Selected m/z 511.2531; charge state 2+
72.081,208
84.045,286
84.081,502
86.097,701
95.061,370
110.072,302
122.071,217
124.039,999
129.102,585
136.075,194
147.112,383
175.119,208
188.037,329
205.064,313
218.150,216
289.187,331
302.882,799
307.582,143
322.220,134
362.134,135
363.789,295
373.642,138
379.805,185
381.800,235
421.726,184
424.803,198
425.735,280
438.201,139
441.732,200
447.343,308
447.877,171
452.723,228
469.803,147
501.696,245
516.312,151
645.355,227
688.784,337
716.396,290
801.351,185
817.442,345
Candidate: GM(ox)TAENLAAK - almost certain
Mass error: +0.6 ppm | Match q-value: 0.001 | From protein: 3-ketoacyl-CoA thiolase, mitochondrial (Acaa2, Q8BWT1) | Protein positions: 162-171 | Precursor neutral mass: 1020.492 Da | Order not shown by the fragments: G1-M2, N6-L7
Peak annotations:
72.081,208 ?
84.045,286 immonium E-H2O
84.081,502 immonium K-NH3
86.097,701 immonium L/I
95.061,370 ?
110.072,302 ?
122.071,217 ?
124.039,999 ?
129.102,585 y1-H2O+
136.075,194 ?
147.112,383 y1+
175.119,208 ?
188.037,329 ?
205.064,313 b2+
218.150,216 y2+
289.187,331 y3+
302.882,799 ?
307.582,143 ?
322.220,134 ?
362.134,135 ?
363.789,295 ?
373.642,138 ?
379.805,185 ?
381.800,235 ?
421.726,184 ?
424.803,198 ?
425.735,280 ?
438.201,139 ?
441.732,200 ?
447.343,308 ?
447.877,171 ?
452.723,228 ?
469.803,147 ?
501.696,245 ?
516.312,151 y5+
645.355,227 y6+
688.784,337 ?
716.396,290 y7+
801.351,185 ?
817.442,345 y8+

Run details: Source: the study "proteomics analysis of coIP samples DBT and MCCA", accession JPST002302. Biological source: Mus musculus. Sample conditions: genotype: wild type; treatment: IgG control pull-down. enzyme=trypsin. The peptide ions were fragmented by HCD; the mass spectrometer was Q Exactive.